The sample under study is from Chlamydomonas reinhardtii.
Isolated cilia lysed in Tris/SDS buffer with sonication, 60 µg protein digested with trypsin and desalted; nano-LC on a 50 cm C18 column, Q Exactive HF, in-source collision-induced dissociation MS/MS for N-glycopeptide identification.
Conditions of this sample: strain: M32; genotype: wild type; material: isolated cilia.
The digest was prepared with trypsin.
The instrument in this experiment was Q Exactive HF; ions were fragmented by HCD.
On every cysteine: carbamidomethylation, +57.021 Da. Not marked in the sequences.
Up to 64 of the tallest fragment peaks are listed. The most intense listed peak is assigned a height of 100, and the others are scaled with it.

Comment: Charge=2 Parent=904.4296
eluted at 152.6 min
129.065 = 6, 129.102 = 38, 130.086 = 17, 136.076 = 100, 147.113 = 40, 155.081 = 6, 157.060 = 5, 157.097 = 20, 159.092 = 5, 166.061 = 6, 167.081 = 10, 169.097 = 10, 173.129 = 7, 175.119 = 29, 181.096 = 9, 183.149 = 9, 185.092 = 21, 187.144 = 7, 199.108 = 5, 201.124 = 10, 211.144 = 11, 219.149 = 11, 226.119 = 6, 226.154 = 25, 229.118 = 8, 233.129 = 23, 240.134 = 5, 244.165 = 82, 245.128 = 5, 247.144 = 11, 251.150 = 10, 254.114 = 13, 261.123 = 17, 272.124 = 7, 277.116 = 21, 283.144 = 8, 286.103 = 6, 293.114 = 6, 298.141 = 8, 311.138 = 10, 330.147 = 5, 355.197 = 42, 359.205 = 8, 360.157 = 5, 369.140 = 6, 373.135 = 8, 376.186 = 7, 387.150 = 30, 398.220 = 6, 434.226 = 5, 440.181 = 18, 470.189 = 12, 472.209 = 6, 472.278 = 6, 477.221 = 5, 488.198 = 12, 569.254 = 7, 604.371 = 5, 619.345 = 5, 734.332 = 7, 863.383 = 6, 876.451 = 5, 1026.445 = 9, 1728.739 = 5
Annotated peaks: 147.113 -> y_1; 244.165 -> y_2; 472.278 -> y_4; 619.345 -> y_5; 261.123 -> b_2; 1026.445 -> b_9; 129.102 -> y_1-H2O; 130.086 -> y_1-NH3; 226.154 -> y_2-H2O; 355.197 -> y_3-H2O; 330.147 -> b_3-H2O; 233.129 -> a_2; 254.114 -> PSS-H2O internal; 272.124 -> PSS internal; 376.186 -> VFE internal; 387.150 -> PSSD internal; 440.181 -> FEY internal; 488.198 -> PSSDT internal; 136.076 -> imm(Y)
Call: YPSSDTVFEYFVEPK (90%)
PTMs: none
Formula: C86H118N16O27
Monoisotopic mass: 1806.8352 Da
Error: +5.2 ppm
Backbone bonds with an ion: 6 of 14
Species: Chlamydomonas reinhardtii
Order not shown by the fragments: Y1-P2, S3-E9, V12-E13